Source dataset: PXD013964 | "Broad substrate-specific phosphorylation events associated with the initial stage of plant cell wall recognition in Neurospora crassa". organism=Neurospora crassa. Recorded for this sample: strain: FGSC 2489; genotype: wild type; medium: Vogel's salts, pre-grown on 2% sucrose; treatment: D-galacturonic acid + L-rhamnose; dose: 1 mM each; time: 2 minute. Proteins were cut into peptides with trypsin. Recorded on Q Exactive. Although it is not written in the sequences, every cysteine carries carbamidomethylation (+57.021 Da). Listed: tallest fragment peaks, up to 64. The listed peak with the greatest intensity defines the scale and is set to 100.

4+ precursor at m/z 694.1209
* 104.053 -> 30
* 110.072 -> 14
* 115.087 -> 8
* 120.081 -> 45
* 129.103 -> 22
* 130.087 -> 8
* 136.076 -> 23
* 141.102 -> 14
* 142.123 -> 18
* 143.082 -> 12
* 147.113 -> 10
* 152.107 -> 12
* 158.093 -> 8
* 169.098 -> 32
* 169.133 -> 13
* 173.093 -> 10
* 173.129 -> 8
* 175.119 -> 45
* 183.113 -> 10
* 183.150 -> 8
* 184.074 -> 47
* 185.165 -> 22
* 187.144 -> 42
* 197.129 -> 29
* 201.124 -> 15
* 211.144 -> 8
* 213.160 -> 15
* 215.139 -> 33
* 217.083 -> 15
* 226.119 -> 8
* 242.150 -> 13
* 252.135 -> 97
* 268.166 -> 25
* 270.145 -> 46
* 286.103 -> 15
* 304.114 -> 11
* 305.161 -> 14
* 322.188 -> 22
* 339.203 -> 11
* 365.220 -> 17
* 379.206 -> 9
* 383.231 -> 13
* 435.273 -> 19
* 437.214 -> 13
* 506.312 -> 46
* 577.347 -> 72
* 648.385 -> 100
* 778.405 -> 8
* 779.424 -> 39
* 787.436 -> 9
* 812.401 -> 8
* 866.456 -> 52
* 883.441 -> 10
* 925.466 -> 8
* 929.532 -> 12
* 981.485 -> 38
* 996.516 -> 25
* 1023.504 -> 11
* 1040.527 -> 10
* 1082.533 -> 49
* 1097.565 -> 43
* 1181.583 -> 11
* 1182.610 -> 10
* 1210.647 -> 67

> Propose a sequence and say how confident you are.
1) LTAFELVHEGIPATLVTDSMAAALFR	0.99

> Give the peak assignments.
Imm-M at 104.053 | Imm-H at 110.072 | internal AA-CO at 115.087 | Imm-F at 120.081 | internal PA-CO at 141.102 | internal AA at 143.082 | y1-NH3 at 158.093 | internal PA at 169.098 | internal TA at 173.093 | internal VT-CO at 173.129 | y1 at 175.119 | internal VT-H2O at 183.113 | internal IP-CO at 183.150 | internal LV-CO at 185.165 | a2 at 187.144 | b2-H2O at 197.129 | internal VT at 201.124 | internal IP at 211.144 | internal LV at 213.160 | b2 at 215.139 | internal TD at 217.083 | internal PAT-H2O at 252.135 | b3-H2O at 268.166 | internal PAT at 270.145 | internal TDS-H2O at 286.103 | internal TDS at 304.114 | y2-NH3 at 305.161 | y2 at 322.188 | internal GIPA at 339.203 | internal IPAT at 383.231 | y3 at 435.273 | internal HEGI at 437.214 | y4 at 506.312 | y5 at 577.347 | y6 at 648.385 | y7 at 779.424 | y8 at 866.456 | y9 at 981.485 | y10 at 1082.533 | b10 at 1097.565 | b11 at 1210.647